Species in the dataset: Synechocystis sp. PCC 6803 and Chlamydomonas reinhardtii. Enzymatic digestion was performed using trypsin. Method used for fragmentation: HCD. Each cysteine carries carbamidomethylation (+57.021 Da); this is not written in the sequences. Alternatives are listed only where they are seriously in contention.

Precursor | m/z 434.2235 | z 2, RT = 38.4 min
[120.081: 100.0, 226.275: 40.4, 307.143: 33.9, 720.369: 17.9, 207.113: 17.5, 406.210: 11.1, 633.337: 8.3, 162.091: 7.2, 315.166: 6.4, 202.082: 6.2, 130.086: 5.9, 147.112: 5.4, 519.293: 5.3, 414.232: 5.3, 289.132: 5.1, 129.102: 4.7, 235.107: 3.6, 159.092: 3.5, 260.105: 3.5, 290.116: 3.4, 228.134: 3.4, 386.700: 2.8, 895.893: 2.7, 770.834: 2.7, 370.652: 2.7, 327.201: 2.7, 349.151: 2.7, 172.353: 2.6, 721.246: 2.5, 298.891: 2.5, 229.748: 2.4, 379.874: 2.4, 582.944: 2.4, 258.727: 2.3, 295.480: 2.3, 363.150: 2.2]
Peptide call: FSNLVCK
Certainty: 0.99
PTMs: only the fixed ones | Calculated monoisotopic mass: 866.4320 Da | Precursor mass error: +0.5 ppm | Explained intensity: 75% | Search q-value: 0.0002 | Residues the ladder does not order: none
Annotated peaks: 120.081 is imm(F); 129.102 is y1-H2O; 130.086 is y1-NH3; 147.112 is y1; 202.082 is internal SN; 207.113 is a2; 228.134 is internal NL; 235.107 is b2; 260.105 is internal VC; 289.132 is y2-H2O; 290.116 is y2-NH3; 307.143 is y2; 315.166 is internal SNL; 327.201 is internal NLV; 349.151 is b3; 406.210 is y3; 414.232 is internal SNLV; 519.293 is y4; 633.337 is y5; 720.369 is y6